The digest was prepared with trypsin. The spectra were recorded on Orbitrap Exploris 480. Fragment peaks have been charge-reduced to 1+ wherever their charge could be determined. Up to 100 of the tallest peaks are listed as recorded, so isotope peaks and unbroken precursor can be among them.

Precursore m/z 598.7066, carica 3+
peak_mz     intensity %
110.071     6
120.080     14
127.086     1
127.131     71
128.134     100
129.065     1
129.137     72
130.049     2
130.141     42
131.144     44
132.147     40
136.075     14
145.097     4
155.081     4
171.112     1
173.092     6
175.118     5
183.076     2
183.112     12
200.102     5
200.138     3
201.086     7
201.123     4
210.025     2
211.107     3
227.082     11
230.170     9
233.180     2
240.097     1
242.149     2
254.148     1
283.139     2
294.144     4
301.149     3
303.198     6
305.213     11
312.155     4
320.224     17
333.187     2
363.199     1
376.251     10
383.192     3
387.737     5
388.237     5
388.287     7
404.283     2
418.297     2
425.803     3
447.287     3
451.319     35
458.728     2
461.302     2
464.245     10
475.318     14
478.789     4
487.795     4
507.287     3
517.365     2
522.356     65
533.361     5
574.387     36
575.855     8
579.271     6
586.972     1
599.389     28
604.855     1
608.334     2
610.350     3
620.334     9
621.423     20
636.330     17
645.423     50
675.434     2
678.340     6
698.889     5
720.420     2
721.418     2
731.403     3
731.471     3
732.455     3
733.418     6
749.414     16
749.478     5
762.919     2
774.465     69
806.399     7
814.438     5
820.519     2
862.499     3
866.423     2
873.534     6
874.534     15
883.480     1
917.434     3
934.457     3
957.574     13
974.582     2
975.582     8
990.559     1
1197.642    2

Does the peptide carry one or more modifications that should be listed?
The answer is yes: a TMTpro tag on the N-terminus and a TMTpro tag on K12.

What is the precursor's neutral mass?
The neutral mass is 1793.098 Da, from (m/z − 1.00728) × 3.

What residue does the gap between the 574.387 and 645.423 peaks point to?
The step is 71.036; alanine (A) has residue mass 71.037 and matches it.

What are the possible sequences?
[TMTpro]-AVVAEVTAQVAK[TMTpro]
Confidence: confident, 99%

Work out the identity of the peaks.
451.32 y1, 522.36 y2, 621.42 y3, 749.48 y4, 820.52 y5, 376.25 b1, 475.32 b2, 574.39 b3, 645.42 b4, 774.47 b5, 873.53 b6, 974.58 b7, 731.47 y4-H2O, 732.46 y4-NH3, 145.10 int. TA-CO, 155.08 int. TA-H2O, 171.11 int. VA, 173.09 int. TA, 183.08 int. AE-H2O, 183.11 int. VT-H2O, 200.10 int. AQ, 201.09 int. AE, 201.12 int. VT, 283.14 int. TAQ-H2O, 301.15 int. TAQ, 305.21 intact tag, 127.13 reporter, 128.13 reporter, 129.14 reporter, 130.14 reporter, 131.14 reporter, 132.15 reporter